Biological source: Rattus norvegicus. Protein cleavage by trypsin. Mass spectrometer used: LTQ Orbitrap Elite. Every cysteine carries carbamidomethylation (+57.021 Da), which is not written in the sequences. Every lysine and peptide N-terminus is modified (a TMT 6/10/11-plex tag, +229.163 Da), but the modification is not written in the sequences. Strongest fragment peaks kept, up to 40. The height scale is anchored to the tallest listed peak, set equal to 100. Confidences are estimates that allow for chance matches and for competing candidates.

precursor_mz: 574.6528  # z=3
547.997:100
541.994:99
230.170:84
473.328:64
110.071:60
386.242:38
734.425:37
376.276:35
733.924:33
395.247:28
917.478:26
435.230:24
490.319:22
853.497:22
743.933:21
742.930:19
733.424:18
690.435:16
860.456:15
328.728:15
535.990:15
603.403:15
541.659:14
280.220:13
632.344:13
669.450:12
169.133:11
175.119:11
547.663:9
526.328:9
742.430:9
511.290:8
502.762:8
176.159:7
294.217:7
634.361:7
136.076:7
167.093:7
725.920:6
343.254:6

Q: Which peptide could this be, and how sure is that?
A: KS(ph)DYSLNK (near certain)

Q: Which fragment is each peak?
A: 541.994 is precursor-H3PO4 3+, 230.170 is intact tag, 386.242 is b3-H3PO4 2+, 376.276 is y1, 435.230 is b3 2+, 490.319 is y2, 853.497 is y5, 690.435 is y4, 328.728 is b2-H3PO4 2+, 603.403 is y3, 511.290 is b5-H3PO4 2+, 294.217 is b1 2+, 136.076 is imm Y

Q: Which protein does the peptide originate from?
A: Syndetin (Vps50, F1LSG8), residues 594 to 601; the same sequence is also encoded elsewhere (other genes: 2).